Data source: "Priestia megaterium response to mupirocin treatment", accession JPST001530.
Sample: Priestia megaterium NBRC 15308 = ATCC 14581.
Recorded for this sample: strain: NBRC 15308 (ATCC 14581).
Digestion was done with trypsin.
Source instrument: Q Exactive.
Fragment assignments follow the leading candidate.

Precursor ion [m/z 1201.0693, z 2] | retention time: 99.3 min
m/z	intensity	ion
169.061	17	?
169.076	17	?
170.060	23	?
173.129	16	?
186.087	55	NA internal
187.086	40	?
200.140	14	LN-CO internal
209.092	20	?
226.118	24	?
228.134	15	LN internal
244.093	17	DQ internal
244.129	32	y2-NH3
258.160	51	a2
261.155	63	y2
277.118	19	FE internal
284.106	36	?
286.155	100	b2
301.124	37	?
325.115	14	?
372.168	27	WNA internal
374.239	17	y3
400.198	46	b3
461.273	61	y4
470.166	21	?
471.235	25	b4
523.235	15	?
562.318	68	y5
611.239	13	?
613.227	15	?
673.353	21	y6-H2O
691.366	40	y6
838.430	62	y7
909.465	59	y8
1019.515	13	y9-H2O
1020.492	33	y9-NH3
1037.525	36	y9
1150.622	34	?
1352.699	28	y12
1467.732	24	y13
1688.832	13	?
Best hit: VWNADQGYDTTIQAFETSLNK
Probability correct: 0.50
Runners-up: VWNADQGYDTTLQAFETSLNK, probability 0.50
The I/L forms fit the peaks equally well.
Measured neutral mass: 2400.124 Da